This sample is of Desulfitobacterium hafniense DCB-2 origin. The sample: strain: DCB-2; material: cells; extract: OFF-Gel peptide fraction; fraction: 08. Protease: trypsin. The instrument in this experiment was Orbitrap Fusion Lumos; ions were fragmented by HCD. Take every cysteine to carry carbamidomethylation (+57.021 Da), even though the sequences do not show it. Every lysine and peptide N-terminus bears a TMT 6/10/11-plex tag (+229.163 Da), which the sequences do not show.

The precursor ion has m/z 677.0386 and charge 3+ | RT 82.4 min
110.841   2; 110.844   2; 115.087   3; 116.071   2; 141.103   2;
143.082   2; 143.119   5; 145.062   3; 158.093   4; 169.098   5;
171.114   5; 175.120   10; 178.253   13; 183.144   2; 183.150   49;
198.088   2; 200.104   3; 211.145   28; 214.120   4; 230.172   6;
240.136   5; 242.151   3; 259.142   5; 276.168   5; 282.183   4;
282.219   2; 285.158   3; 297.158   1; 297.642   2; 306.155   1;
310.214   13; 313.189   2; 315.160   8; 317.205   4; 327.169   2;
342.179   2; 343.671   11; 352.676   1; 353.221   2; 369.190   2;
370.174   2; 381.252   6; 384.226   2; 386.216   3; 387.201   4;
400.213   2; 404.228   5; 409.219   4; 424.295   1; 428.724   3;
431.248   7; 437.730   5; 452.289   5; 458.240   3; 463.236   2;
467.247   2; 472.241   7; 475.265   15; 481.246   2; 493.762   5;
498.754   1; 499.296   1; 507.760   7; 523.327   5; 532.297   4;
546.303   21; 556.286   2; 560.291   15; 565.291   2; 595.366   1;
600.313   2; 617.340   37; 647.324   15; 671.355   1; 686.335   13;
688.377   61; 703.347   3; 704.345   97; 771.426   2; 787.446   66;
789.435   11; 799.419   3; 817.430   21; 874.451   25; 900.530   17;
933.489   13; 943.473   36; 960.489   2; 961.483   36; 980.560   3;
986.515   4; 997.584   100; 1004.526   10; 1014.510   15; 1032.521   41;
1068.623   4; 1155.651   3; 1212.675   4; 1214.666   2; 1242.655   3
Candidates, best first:
1. SNESGLGSAPIVAAAAQTR: 0.99
PTMs: only the fixed ones | Molecular formula: C82[13C]4H146N25[15N]O30 | Calculated mass: 2028.0803 Da | Precursor error: +6.7 ppm | Bonds covered: 18 of 18 | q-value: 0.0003 | Protein match: Amino acid carrier protein (Dhaf_4884, B8G0E2) | Protein's organism: Desulfitobacterium hafniense | Cleavage: one end was not made by the enzyme | Order not fixed by the main ion series: none
Ions assigned: 115.087 -> int. AA-CO | 141.103 -> int. AP-CO | 143.082 -> int. AA | 143.119 -> int. GL-CO | 145.062 -> int. SG | 158.093 -> y1-NH3 | 169.098 -> int. AP | 171.114 -> int. GL | 175.120 -> y1 | 183.150 -> int. PI-CO | 200.104 -> int. AQ | 211.145 -> int. PI | 214.120 -> int. AAA | 230.172 -> cleaved tag | 242.151 -> int. VAA | 259.142 -> y2-NH3 | 276.168 -> y2 | 282.183 -> int. API | 285.158 -> int. AAAA | 310.214 -> int. PIV | 313.189 -> int. VAAA | 317.205 -> b1 | 342.179 -> int. AAAQ | 381.252 -> int. APIV | 386.216 -> y3-H2O | 387.201 -> y3-NH3 | 404.228 -> y3 | 431.248 -> b2 | 452.289 -> int. PIVAA | 458.240 -> y4-NH3 | 475.265 -> y4 | 499.296 -> y10++ | 523.327 -> int. PIVAAA | 532.297 -> a3 | 546.303 -> y5 | 560.291 -> b3 | 600.313 -> y6-NH3 | 617.340 -> y6 | 647.324 -> b4 | 686.335 -> b5-H2O | 688.377 -> y7 | 704.345 -> b5 | 787.446 -> y8 | 789.435 -> a6 | 799.419 -> b6-H2O | 817.430 -> b6 | 874.451 -> b7 | 900.530 -> y9 | 933.489 -> a8 | 943.473 -> b8-H2O | 961.483 -> b8 | 980.560 -> y10-NH3 | 997.584 -> y10 | 1004.526 -> a9 | 1014.510 -> b9-H2O | 1032.521 -> b9 | 1068.623 -> y11 | 1155.651 -> y12 | 1212.675 -> y13 | 1214.666 -> a11 | 1242.655 -> b11